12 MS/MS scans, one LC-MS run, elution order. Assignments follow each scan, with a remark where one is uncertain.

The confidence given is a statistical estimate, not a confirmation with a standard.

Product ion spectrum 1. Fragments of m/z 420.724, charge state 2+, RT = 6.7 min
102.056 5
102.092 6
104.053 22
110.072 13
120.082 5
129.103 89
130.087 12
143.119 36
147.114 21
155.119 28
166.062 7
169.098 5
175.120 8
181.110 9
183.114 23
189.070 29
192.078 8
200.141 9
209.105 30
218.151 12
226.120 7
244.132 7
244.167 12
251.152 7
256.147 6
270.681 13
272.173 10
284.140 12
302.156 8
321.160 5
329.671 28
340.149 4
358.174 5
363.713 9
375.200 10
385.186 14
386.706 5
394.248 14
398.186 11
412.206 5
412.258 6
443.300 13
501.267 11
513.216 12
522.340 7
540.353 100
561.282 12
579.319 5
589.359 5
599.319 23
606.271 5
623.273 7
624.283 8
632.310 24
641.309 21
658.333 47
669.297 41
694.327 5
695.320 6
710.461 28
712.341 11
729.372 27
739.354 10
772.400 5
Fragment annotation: -
Candidate: no reliable match

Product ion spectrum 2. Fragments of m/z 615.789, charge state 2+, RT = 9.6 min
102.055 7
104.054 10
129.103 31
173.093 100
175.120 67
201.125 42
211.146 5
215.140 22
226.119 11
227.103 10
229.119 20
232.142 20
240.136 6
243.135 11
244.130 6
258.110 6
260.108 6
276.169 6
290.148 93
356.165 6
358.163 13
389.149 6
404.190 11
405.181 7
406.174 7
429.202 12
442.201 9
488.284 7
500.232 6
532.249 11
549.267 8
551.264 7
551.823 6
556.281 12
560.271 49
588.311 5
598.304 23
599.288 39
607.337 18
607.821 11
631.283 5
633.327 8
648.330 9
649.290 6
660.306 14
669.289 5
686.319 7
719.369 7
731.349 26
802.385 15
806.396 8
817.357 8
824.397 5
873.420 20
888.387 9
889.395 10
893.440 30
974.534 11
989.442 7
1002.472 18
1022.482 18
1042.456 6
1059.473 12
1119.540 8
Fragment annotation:
175.120	y1
232.142	y2
404.190	y4
532.249	y5
660.306	y6
731.349	y7
802.385	y8
873.420	y9
1002.472	y10
229.119	b2
358.163	b3
429.202	b4
500.232	b5
549.267	y11-H2O 2+
201.125	a2
102.055	immonium E
Candidate: DIEAAAQQGN(deam)GR (prob. 95%)
Monoisotopic mass: 1229.5636 Da | Species: Acididesulfobacillus acetoxydans | Order taken from the database: D1-I2, G9-N10

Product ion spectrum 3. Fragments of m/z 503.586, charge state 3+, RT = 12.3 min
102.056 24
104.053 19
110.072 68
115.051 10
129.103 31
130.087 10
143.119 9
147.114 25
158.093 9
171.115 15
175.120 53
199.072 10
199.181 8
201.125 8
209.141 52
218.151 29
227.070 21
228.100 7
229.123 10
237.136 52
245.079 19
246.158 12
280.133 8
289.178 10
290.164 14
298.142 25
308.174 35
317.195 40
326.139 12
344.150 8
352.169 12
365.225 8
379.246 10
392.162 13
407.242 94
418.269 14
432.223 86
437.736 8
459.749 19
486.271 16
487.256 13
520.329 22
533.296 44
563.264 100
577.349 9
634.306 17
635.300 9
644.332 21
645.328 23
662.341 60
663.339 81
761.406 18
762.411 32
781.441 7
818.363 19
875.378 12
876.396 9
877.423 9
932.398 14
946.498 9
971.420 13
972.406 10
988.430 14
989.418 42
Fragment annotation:
175.120	y1
246.158	y2
317.195	y3
432.223	y4
563.264	y5
634.306	y6
875.378	y9
932.398	y10
989.418	y11
237.136	b2
308.174	b3
407.242	b4
520.329	b5
577.349	b6
289.178	b6 2+
158.093	y1-NH3
352.169	y7-H2O 2+
290.164	b3-H2O
209.141	a2
379.246	a4
115.051	int(GG)
143.119	int(VA-CO)
171.115	int(VA)
104.053	immonium M
110.072	immonium H
Candidate: HVAVIGGGN(-nh3)SAMDAAR (prob. 70%)

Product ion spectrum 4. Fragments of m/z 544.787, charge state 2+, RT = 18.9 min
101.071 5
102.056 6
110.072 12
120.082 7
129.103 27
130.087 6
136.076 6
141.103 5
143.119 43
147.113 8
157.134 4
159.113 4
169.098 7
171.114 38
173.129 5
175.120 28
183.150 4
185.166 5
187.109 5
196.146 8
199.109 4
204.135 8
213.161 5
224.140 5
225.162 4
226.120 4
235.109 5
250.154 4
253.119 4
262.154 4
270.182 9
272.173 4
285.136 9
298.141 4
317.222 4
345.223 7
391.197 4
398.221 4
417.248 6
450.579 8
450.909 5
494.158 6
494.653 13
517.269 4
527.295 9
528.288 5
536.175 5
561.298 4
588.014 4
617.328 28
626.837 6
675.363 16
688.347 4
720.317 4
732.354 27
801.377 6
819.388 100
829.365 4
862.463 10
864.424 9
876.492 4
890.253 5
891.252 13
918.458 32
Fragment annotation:
175.120	y1
417.248	y3
617.328	y5
732.354	y6
819.388	y7
918.458	y8
171.114	b2
270.182	b3
801.377	y7-H2O
143.119	a2
159.113	int(VS-CO)
169.098	int(VS-H2O)
185.166	int(LV-CO)
187.109	int(VS)
213.161	int(LV)
102.056	immonium E
Candidate: GLVSDAELER (prob. 99%)
Monoisotopic mass: 1087.5510 Da | Species: Acididesulfobacillus acetoxydans | Specificity: one end was not made by the enzyme | Order taken from the database: G1-L2, A6-E7, L8-E9

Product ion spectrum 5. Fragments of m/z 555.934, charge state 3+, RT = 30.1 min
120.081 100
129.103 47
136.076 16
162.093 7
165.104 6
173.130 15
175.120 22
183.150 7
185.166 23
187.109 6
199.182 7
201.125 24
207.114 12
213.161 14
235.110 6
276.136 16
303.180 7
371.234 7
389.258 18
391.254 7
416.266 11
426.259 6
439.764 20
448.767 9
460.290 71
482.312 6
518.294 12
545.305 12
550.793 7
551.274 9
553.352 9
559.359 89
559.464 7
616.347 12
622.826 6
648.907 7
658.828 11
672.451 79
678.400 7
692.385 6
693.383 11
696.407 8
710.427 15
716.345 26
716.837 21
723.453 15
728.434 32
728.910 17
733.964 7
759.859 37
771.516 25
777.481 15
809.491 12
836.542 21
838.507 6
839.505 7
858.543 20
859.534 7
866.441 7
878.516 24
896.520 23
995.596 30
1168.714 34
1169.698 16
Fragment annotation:
175.120	y1
303.180	y2
416.266	y3
545.305	y4
616.347	y5
866.441	y7
658.828	y11 2+
716.345	y12 2+
759.859	y13 2+
235.110	b2
207.114	a2
120.081	immonium F
136.076	immonium Y
Candidate: FSDTDLVSYAEIQR with a sodium ion in place of a proton (+21.982 Da); the site is not settled (prob. 90%)
Species: Acididesulfobacillus acetoxydans

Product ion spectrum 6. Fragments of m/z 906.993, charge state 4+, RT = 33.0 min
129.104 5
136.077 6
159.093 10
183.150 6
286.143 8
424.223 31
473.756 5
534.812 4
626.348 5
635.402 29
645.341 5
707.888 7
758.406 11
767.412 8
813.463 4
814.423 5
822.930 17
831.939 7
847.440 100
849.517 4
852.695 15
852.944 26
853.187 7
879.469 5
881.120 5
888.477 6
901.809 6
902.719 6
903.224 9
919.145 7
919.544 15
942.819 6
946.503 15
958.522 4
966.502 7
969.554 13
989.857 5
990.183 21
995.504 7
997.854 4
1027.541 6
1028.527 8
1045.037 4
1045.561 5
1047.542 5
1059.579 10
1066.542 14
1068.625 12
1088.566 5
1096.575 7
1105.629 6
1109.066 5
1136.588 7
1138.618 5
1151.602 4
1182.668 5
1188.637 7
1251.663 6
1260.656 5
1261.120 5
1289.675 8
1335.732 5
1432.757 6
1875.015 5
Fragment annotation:
635.402	y5
919.544	y8
1105.629	y9
1335.732	y11
831.939	y14 2+
888.477	y15 2+
758.406	y20 3+
1260.656	b23 2+
822.930	y14-H2O 2+
879.469	y15-H2O 2+
1136.588	b21-H2O 2+
1251.663	b23-H2O 2+
902.719	parent-NH3 4+
159.093	immonium W
Candidate: VRPPFPAQSGLW(ox)GKPTNINNVETWANVPHILR (prob. 30%)

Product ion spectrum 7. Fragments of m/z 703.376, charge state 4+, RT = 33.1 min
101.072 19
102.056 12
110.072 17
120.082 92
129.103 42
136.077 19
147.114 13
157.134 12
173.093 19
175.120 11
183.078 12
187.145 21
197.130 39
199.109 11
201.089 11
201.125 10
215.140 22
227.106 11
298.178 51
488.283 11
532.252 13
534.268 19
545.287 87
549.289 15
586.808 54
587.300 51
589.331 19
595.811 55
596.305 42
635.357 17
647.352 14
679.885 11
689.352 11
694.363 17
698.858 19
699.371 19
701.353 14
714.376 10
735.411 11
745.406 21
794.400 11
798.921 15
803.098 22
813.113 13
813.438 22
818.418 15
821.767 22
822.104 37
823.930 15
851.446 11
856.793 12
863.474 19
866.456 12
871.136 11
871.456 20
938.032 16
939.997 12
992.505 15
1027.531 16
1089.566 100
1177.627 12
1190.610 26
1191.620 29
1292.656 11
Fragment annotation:
175.120	y1
532.252	y4
818.418	y7
549.289	y14 3+
813.438	b8
1027.531	b10
866.456	b16 2+
939.997	b17 2+
803.098	b22 3+
1190.610	y10-NH3
101.072	a2
698.858	parent-NH3 4+
102.056	immonium E
110.072	immonium H
120.082	immonium F
1191.620	y10-NH3 iso1
Candidate: GANMGILRVDHPDILEFISAKENNR selected as M+1 (prob. 65%)

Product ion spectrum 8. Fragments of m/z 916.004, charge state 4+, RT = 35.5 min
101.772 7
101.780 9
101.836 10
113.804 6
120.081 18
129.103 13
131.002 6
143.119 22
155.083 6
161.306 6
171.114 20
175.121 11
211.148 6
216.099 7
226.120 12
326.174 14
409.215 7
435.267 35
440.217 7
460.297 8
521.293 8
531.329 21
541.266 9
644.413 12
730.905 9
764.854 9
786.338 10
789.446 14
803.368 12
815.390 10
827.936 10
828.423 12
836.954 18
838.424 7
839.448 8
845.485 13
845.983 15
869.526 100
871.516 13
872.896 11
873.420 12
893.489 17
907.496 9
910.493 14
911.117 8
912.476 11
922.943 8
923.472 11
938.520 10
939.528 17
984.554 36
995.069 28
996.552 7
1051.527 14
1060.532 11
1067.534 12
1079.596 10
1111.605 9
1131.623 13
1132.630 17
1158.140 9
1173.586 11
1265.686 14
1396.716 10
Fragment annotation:
175.121	y1
531.329	y5
644.413	y6
869.526	y8
435.267	y8 2+
984.554	y9
1131.623	y10
171.114	b2
938.520	b18 2+
995.069	b19 2+
827.936	y15-NH3 2+
143.119	a2
216.099	int(TN)
226.120	int(PQ)
326.174	int(PLD)
440.217	int(PDVQ)
541.266	int(PLDTN)
120.081	immonium F
1132.630	y10 iso1
Candidate: GIEPDVQVKLPKGENATVLPLDTNFDPQLATALR selected as M+1 (prob. 55%); GIEPDVQVKLPKGENATVLPLDTN(deam)FDPQLATALR (prob. 25%)

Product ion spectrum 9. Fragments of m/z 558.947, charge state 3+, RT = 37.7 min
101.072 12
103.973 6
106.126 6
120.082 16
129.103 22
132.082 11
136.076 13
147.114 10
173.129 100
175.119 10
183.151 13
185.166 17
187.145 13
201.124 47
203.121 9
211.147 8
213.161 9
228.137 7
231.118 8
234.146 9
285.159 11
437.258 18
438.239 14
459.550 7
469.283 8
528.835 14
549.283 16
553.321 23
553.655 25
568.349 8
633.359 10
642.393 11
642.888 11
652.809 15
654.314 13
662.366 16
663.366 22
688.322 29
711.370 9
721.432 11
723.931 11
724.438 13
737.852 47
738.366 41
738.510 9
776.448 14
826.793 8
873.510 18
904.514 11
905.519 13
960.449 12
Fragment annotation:
147.114	y1
234.146	y2
438.239	y4
960.449	y9
652.809	y12 2+
688.322	y13 2+
737.852	y14 2+
201.124	b2
129.103	y1-H2O
173.129	a2
285.159	int(VAN)
101.072	immonium Q
120.082	immonium F
Candidate: SLVANMVQGVTDGFSK with a sodium ion in place of a proton (+21.982 Da) (unlocalised) (prob. 40%)

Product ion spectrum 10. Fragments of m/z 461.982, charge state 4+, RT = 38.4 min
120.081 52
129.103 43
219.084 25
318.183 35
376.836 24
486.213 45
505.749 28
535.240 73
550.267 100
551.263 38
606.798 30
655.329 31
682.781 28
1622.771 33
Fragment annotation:
550.267	y11 2+
606.798	y12 2+
655.329	y13 2+
318.183	b3
129.103	y1-H2O
1622.771	y16-H2O
120.081	immonium F
Candidate: FGLMSPLAVDAYAGPGLK with a calcium ion in place of two protons (+37.947 Da) (unlocalised) (prob. 40%)

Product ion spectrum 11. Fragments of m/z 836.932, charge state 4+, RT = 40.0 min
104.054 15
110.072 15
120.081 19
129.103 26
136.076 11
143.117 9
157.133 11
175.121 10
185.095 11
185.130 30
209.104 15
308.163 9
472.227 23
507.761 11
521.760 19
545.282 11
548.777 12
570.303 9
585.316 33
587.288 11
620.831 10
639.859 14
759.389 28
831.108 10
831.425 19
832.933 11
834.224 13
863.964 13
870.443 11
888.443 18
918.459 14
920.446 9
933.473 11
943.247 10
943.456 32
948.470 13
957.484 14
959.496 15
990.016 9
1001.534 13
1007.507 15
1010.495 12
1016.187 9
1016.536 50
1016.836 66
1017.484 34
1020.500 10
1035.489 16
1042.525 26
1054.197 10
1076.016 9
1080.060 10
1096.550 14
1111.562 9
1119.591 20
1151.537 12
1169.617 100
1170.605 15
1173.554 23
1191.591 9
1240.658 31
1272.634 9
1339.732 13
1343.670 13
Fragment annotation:
175.121	y1
545.282	y5
759.389	y7
1035.489	y9
933.473	y17 2+
185.130	b2
1017.484	y9-H2O
1272.634	y23-H2O 2+
157.133	a2
110.072	immonium H
120.081	immonium F
Candidate: IAIPSNGELLDAHFGRAQAFTVFEVDGNQAR selected as M+1 (prob. 50%)

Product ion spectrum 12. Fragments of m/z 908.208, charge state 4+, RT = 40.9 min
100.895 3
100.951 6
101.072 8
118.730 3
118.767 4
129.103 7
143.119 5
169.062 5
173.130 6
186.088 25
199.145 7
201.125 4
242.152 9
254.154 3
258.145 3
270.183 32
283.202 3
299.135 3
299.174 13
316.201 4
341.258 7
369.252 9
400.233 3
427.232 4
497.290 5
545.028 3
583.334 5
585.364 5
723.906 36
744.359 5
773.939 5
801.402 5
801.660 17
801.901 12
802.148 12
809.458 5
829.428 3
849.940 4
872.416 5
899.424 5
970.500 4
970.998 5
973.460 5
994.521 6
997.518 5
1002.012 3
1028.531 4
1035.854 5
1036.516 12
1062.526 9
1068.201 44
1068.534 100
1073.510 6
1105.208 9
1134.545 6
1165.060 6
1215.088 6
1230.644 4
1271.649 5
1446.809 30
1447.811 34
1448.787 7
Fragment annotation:
744.359	y6
872.416	y7
1068.201	y28 3+
186.088	b2
299.174	b3
427.232	b4
970.500	b9
1035.854	b28 3+
169.062	b2-NH3
101.072	immonium Q
1068.534	y28 3+ iso1
Candidate: ANLQPPTTFAEFEKDAQVLTNAQNKQYGFAMR selected as M+1 (prob. 35%); ANLQPPTTFAEFEKDAQVLTNAQN(deam)KQYGFAMR (prob. 10%); ANLQPPTTFAEFEKDAQVLTN(deam)AQNKQYGFAMR (prob. 10%)

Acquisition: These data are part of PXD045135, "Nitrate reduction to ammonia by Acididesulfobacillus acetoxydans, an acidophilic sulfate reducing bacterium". Organism(s): Acididesulfobacillus acetoxydans. The protease here was trypsin. Precursors were fragmented using HCD; instrument: Orbitrap Exploris 480.